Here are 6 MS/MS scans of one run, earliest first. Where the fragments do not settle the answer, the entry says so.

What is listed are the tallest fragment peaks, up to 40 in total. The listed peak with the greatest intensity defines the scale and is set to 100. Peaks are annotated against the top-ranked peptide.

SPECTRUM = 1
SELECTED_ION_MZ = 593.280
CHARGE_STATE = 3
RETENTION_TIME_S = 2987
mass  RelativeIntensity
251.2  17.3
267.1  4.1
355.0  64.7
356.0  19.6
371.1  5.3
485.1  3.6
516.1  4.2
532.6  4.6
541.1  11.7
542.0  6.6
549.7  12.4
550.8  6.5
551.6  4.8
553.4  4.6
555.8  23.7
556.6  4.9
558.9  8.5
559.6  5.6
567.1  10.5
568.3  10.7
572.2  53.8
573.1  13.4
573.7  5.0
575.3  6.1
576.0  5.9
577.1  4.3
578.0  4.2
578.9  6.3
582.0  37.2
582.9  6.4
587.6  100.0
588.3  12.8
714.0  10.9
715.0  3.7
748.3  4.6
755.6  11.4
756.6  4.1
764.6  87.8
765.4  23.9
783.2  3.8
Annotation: nothing assigned
Interpretation: no peptide assigned
Measured neutral mass: 1776.818 Da

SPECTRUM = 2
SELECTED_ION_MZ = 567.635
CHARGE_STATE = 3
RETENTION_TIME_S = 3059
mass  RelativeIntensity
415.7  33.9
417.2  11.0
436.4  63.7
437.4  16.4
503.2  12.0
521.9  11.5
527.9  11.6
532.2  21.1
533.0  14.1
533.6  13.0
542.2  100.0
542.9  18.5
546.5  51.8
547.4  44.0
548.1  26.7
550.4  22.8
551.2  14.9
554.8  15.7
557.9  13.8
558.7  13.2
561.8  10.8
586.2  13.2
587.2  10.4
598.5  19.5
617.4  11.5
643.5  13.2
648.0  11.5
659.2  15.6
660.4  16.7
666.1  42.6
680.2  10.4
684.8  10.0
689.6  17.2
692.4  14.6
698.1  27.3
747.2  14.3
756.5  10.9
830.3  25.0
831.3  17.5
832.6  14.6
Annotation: y4 at 417.2 | y6 at 643.5 | y8++ at 436.4 | b7 at 830.3 | b7++ at 415.7 | b10++ at 586.2 | b12++ at 692.4 | prec-H2O+++ at 561.8
Interpretation: [Carbamidomethyl]-VKDTDDVPMILVGNK [tentative]; alternatively VKDTD[Carbamidomethyl]DVPMILVGNK [doubtful]
Measured neutral mass: 1699.883 Da

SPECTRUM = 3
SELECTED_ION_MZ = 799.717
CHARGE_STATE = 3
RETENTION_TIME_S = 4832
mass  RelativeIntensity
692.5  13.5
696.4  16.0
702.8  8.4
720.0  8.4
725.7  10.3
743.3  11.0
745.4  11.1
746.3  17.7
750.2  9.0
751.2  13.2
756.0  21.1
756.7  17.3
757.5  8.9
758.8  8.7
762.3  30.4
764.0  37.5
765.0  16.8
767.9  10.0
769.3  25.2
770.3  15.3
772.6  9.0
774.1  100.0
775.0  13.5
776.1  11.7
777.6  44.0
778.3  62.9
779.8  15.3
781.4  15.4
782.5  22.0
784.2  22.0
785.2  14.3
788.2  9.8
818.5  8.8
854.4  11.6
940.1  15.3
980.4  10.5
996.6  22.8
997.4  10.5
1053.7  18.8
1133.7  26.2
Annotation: y6 at 762.3 | b16++ at 940.1 | b17++ at 996.6 | b18++ at 1053.7 | b19++ at 1133.7 | y6-NH3 at 745.4 | b14++ or b7-H2O at 818.5
Interpretation: [Carbamidomethyl]-EENVGLHQTLDQTLNELNC[Carbamidomethyl]I [doubtful]; alternatively EENVGLH[Carbamidomethyl]QTLDQTLNELNC[Carbamidomethyl]I [doubtful]
Measured neutral mass: 2396.129 Da

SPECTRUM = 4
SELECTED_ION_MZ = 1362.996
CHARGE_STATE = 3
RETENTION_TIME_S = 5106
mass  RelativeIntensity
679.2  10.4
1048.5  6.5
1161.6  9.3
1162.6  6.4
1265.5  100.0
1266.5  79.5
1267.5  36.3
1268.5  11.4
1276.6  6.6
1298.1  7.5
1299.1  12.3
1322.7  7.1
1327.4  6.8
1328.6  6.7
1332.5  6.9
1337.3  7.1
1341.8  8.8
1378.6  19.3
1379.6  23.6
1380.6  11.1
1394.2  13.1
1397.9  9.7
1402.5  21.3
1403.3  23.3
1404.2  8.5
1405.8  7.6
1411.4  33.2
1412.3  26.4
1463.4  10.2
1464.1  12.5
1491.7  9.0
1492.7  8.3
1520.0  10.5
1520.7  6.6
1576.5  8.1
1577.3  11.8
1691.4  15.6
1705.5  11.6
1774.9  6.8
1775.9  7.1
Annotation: y6 at 679.2 | y11 at 1265.5 | y12 at 1378.6 | y13 at 1491.7 | y24++ at 1341.8 | y25++ at 1405.8 | y26++ at 1463.4 | y27++ at 1520.0 | y28++ at 1576.5 | b11 at 1161.6 | b12 at 1276.6 | b24++ at 1298.1 | b26++ at 1411.4 | y24-H2O++ at 1332.5 | b11 isotope at 1162.6 | y11 isotope at 1266.5 | y13 isotope at 1492.7
Interpretation: AYSGSQIDILIDQGKDDEFLSNGQLLPDNFIAAC[Carbamidomethyl]TEK selected as M+1 [fairly confident]
Measured neutral mass: 4085.966 Da (M+1 peak)

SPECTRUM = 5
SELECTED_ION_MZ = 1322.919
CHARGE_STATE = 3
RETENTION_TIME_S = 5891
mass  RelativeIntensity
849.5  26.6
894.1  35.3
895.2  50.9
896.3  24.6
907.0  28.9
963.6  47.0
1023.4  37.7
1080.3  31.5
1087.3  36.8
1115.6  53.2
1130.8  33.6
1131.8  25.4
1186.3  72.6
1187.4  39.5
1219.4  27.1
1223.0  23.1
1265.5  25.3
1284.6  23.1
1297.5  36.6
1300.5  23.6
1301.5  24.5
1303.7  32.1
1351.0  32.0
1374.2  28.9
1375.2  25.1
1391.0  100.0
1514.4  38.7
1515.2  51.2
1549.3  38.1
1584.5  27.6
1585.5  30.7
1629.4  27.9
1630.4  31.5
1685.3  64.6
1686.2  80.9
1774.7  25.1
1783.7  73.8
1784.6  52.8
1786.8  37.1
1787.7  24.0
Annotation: y8 at 895.2 | y9 at 1023.4 | y10 at 1186.3 | y14 at 1584.5 | y15++ at 849.5 | y16++ at 907.0 | y17++ at 963.6 | y24++ at 1374.2 | y29++ at 1685.3 | y31++ at 1783.7 | b11 at 1219.4 | b25++ at 1391.0 | b28++ at 1629.4 | y31-NH3++ or y31-H2O++ at 1774.7 | y8 isotope at 896.3 | y10 isotope at 1187.4 | y14 isotope at 1585.5
Interpretation: ATEVPVSWDSFNN[Deamidated]GDC[Carbamidomethyl]FILDLGNNIYQWC[Carbamidomethyl]GSGSNK selected as M+1 [leaning]; alternatively ATEVPVSWDSFN[Deamidated]NGDC[Carbamidomethyl]FILDLGNNIYQWC[Carbamidomethyl]GSGSNK selected as M+1 [doubtful]
Measured neutral mass: 3965.735 Da (M+1 peak)

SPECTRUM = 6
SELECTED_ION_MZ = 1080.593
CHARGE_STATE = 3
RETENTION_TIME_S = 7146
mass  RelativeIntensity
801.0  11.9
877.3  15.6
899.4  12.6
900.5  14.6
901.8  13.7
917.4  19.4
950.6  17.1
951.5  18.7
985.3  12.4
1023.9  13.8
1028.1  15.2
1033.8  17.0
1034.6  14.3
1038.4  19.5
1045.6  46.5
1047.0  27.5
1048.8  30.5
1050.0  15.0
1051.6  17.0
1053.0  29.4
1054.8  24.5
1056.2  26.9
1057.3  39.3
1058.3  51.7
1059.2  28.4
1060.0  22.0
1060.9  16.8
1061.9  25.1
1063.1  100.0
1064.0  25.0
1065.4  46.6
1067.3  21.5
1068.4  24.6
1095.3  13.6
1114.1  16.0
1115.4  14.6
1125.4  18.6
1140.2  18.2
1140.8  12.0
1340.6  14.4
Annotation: y9 at 917.4 | y10 at 1045.6 | y21++ at 1068.4 | y9-NH3 at 900.5
Interpretation: SRPHENVVVSPHGIASILGMLQLGADGKTKK [doubtful]; alternatively SEN[Deamidated]VQDLLLLDVTPLSLGIETAGGVMTVLIK [doubtful]; alternatively SENVQ[Deamidated]DLLLLDVTPLSLGIETAGGVMTVLIK [doubtful]
Measured neutral mass: 3238.757 Da

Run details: Peptides were generated by digestion with trypsin. The data were collected using CID fragmentation. The fragment scans are low resolution (about ±0.5 m/z).